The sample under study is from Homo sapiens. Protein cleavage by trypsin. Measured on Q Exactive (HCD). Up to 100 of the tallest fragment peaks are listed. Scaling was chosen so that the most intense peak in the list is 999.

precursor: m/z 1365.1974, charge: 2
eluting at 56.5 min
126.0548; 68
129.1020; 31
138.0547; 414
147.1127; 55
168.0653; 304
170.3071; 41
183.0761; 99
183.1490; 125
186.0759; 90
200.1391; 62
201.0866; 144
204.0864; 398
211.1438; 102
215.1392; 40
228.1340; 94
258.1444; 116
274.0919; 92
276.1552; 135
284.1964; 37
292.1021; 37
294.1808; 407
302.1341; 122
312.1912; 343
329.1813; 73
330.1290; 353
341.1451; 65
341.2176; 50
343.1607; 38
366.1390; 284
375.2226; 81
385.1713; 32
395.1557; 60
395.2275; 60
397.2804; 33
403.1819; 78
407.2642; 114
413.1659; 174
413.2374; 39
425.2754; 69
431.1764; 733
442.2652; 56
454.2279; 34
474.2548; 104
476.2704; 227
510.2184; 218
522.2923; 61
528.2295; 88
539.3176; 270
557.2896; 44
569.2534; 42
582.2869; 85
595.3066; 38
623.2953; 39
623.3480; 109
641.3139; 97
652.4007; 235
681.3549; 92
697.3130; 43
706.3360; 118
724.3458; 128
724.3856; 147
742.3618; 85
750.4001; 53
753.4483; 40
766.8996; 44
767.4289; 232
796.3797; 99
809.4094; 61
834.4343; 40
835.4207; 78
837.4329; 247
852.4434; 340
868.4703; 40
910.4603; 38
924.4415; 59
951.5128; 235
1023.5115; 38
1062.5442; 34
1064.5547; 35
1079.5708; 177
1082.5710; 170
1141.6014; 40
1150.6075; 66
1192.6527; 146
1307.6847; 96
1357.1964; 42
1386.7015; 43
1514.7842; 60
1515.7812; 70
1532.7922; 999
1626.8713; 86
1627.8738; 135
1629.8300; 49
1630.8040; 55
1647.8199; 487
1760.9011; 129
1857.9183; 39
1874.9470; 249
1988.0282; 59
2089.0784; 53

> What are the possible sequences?
[Acetyl]-SAETPITLNIDPQDLQVQTFTVEK (almost certain)

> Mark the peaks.
y1-H2O at 129.1020 | y1 at 147.1127 | b2-H2O at 183.0761 | int. PI-CO at 183.1490 | int. LN-CO at 200.1391 | b2 at 201.0866 | int. PI at 211.1438 | int. IT at 215.1392 | int. LN at 228.1340 | y2-H2O at 258.1444 | y2 at 276.1552 | int. TPI-H2O at 294.1808 | a3 at 302.1341 | int. TPI at 312.1912 | int. TLN at 329.1813 | b3 at 330.1290 | int. DPQ at 341.1451 | int. LNI at 341.2176 | int. NID at 343.1607 | y3 at 375.2226 | a4 at 403.1819 | b4-H2O at 413.1659 | int. TPIT at 413.2374 | int. PITL at 425.2754 | b4 at 431.1764 | int. ITLN at 442.2652 | int. IDPQ at 454.2279 | y4 at 476.2704 | b5-H2O at 510.2184 | b5 at 528.2295 | int. PITLN at 539.3176 | int. PQDLQ at 582.2869 | b6 at 641.3139 | int. PITLNI at 652.4007 | int. PQDLQV at 681.3549 | b7-H2O at 724.3458 | y6 at 724.3856 | b7 at 742.3618 | y13²⁺ at 766.8996 | y7-H2O at 834.4343 | y7-NH3 at 835.4207 | b8-H2O at 837.4329 | y7 at 852.4434 | y8 at 951.5128 | y9-NH3 at 1062.5442 | b10-H2O at 1064.5547 | y9 at 1079.5708 | b10 at 1082.5710 | y20-NH3²⁺ at 1141.6014 | y10 at 1192.6527 | y11 at 1307.6847 | y13-H2O at 1514.7842 | y13-H2O isotope at 1515.7812 | y13 at 1532.7922 | y14-NH3 at 1630.8040 | y14 at 1647.8199 | y15 at 1760.9011 | y16-NH3 at 1857.9183 | y16 at 1874.9470 | y17 at 1988.0282 | y18 at 2089.0784

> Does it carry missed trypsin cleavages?
No missed cleavages.

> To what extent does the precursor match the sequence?
We calculate m/z 1365.1976, so the error is -0.2 ppm.

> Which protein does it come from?
Catenin alpha-3 (CTNNA3, Q9UI47), residues 2 to 25.

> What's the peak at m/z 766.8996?
The signal at m/z 766.8996 corresponds to y13²⁺, namely the last 13 residues (PQDLQVQTFTVEK), charge 2+.